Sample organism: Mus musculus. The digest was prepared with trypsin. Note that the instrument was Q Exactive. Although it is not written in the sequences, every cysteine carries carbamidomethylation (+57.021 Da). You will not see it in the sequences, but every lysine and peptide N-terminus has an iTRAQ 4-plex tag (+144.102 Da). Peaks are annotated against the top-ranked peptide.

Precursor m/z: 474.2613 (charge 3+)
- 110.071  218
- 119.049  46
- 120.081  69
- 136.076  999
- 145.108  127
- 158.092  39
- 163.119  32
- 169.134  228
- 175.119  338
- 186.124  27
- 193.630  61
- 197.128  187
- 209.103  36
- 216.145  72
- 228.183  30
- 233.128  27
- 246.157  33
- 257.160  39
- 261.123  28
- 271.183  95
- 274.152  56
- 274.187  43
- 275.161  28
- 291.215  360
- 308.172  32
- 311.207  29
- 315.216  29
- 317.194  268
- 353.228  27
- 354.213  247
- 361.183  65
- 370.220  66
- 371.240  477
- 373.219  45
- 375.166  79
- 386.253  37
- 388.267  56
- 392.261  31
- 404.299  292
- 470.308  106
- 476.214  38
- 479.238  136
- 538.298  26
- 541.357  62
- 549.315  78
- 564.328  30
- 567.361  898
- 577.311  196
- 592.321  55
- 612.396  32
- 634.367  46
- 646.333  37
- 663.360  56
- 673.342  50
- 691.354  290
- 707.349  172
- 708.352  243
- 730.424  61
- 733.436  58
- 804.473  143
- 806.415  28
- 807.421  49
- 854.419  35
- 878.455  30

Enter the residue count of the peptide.
11 residues in total.

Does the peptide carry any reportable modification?
No, none.

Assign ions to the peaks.
y1+ at 175.119, y2+ at 274.187, y3+ at 371.240, y3++ at 186.124, y4+ at 470.308, y5+ at 567.361, y6+ at 730.424, b1+ at 216.145, b2+ at 317.194, b4+ at 577.311, b5+ at 691.354, b6+ at 854.419, y1-NH3+ at 158.092, y2-NH3+ at 257.160, y3-H2O+ at 353.228, y3-NH3+ at 354.213, b5-H2O+ at 673.342, a3+ at 386.253, a4+ at 549.315, a5+ at 663.360, internal PV-CO at 169.134, internal PV at 197.128, internal PY-CO at 233.128, internal PY at 261.123, internal PYN at 375.166, internal TPYN at 476.214, Imm-Y at 136.076, whole tag at 145.108

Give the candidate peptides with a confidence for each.
ATPYNYPVPVR [very high]

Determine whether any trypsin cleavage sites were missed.
Missed sites: 0.

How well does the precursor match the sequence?
With a calculated m/z of 474.2617, the error comes to -0.8 ppm.

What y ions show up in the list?
y1, y2, y3, y4, y5 and y6.